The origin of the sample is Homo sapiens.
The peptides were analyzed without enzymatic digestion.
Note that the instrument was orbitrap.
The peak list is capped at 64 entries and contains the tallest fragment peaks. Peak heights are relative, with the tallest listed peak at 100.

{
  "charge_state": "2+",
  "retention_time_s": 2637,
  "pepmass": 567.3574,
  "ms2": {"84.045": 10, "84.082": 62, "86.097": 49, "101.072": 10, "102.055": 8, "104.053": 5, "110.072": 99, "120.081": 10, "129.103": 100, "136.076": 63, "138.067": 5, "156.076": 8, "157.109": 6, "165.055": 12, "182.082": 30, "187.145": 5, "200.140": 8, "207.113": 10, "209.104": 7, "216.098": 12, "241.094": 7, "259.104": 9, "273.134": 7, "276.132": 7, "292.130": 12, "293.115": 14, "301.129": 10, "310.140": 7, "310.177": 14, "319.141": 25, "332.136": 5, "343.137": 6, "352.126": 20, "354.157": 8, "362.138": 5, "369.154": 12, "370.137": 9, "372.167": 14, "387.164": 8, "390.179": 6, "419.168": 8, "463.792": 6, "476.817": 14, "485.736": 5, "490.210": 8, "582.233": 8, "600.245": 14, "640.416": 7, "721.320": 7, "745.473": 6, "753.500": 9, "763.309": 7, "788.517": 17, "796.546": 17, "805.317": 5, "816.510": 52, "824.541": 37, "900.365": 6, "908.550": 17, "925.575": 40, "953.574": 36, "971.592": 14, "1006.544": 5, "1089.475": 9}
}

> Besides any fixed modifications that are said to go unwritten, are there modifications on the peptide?
No, none.

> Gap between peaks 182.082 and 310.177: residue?
A gap of 128.095 fits lysine (K), residue mass 128.095.

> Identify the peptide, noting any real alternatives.
RLIKELAKY (almost certain, 99%)

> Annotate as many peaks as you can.
Y immonium (136.076), K-NH3 immonium (84.082), L/I immonium (86.097), b7 (824.541), y1 (182.082), a7 (796.546), b8++ (476.817), y2 (310.177), E-H2O immonium (84.045), b6 (753.500), E immonium (102.055), b5 (640.416)
Probable co-eluting peptide: KTLRFVAHY, charge 2, m/z 567.83; its peaks: y2 (319.141), y3 (390.179), b6 (745.473), b7 (816.510), b8 (953.574), y8 (1006.544)